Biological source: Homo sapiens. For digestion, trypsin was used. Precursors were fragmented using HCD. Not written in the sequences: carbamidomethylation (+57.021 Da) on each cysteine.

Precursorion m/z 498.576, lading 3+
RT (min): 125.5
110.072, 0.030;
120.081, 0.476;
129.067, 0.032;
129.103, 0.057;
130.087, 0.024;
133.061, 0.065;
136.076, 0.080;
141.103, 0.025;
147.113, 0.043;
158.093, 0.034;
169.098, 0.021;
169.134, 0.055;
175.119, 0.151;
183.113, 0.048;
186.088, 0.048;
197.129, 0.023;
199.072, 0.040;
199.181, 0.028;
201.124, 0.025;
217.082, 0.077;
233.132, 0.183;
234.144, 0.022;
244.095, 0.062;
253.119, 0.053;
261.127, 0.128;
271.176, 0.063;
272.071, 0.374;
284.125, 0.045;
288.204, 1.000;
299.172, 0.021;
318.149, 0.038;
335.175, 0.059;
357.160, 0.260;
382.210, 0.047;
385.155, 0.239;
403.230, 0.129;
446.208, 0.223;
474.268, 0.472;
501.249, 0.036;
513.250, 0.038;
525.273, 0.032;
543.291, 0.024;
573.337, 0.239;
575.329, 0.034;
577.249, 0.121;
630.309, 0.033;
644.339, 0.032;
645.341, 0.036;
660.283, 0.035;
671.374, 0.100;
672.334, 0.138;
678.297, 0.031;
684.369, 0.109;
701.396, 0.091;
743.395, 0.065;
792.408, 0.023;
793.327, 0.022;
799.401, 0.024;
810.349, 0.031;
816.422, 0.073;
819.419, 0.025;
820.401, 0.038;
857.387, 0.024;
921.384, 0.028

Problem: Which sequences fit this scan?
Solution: M[Oxidation]LGQMTDQVADLR
Posterior probability: 0.99

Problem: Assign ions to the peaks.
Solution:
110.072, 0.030 ?;
120.081, 0.476 ?;
129.067, 0.032 ?;
129.103, 0.057 ?;
130.087, 0.024 ?;
133.061, 0.065 ?;
136.076, 0.080 ?;
141.103, 0.025 ?;
147.113, 0.043 ?;
158.093, 0.034 y1-NH3;
169.098, 0.021 ?;
169.134, 0.055 ?;
175.119, 0.151 y1;
183.113, 0.048 ?;
186.088, 0.048 int. GQ;
197.129, 0.023 b2-CH4SO;
199.072, 0.040 int. TD-H2O;
199.181, 0.028 ?;
201.124, 0.025 ?;
217.082, 0.077 int. TD;
233.132, 0.183 a2;
234.144, 0.022 ?;
244.095, 0.062 int. DQ;
253.119, 0.053 ?;
261.127, 0.128 b2;
271.176, 0.063 y2-NH3;
272.071, 0.374 ?;
284.125, 0.045 ?;
288.204, 1.000 y2;
299.172, 0.021 int. LGQ;
318.149, 0.038 b3;
335.175, 0.059 ?;
357.160, 0.260 ?;
382.210, 0.047 b4-CH4SO;
385.155, 0.239 ?;
403.230, 0.129 y3;
446.208, 0.223 b4;
474.268, 0.472 y4;
501.249, 0.036 ?;
513.250, 0.038 b5-CH4SO;
525.273, 0.032 ?;
543.291, 0.024 ?;
573.337, 0.239 y5;
575.329, 0.034 ?;
577.249, 0.121 b5;
630.309, 0.033 ?;
644.339, 0.032 ?;
645.341, 0.036 ?;
660.283, 0.035 b6-H2O;
671.374, 0.100 ?;
672.334, 0.138 ?;
678.297, 0.031 b6;
684.369, 0.109 y6-NH3;
701.396, 0.091 y6;
743.395, 0.065 ?;
792.408, 0.023 ?;
793.327, 0.022 b7;
799.401, 0.024 y7-NH3;
810.349, 0.031 ?;
816.422, 0.073 y7;
819.419, 0.025 ?;
820.401, 0.038 ?;
857.387, 0.024 b8-CH4SO;
921.384, 0.028 b8

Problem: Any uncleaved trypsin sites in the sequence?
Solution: Zero missed sites.